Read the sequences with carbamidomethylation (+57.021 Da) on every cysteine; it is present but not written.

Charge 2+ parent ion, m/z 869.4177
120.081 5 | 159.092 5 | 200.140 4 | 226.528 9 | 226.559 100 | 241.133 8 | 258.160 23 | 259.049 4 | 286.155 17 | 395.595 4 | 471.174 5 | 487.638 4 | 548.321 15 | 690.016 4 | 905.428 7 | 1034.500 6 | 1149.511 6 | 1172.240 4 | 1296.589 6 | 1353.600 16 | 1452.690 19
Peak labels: 120.081 F immonium; 159.092 W immonium; 258.160 a_2; 286.155 b_2; 548.321 y_4; 1034.500 y_8; 1149.511 y_9; 1296.589 y_10; 1353.600 y_11; 1452.690 y_12
Proposed peptide: WVVGFDENNEPIYR (prob. 0.90)
Modifications: none | Calculated monoisotopic mass: 1736.8158 Da | Mass error: +2.9 ppm | Share of listed intensity explained: 44% | Precursor neutral mass: 1736.821 Da | Residues the ladder does not order: W1-V2, E7-E10, P11-R14

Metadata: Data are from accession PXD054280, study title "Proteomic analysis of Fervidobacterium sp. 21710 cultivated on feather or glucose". The study asks which enzymes the thermophilic anaerobic bacterium Fervidobacterium sp. 21710 uses to degrade chicken feather keratin. Cells were grown with feather or glucose as sole carbon source, and both the cellular proteome and the exoproteome were analysed by label-free shotgun proteomics and compared between feather and glucose cultures. Recorded for this sample: organism: Fervidobacterium sp; strain: DSM 21710; genome: CP126500. Protein digestion was performed with trypsin. Mass spectrometer used: Orbitrap Exploris 480.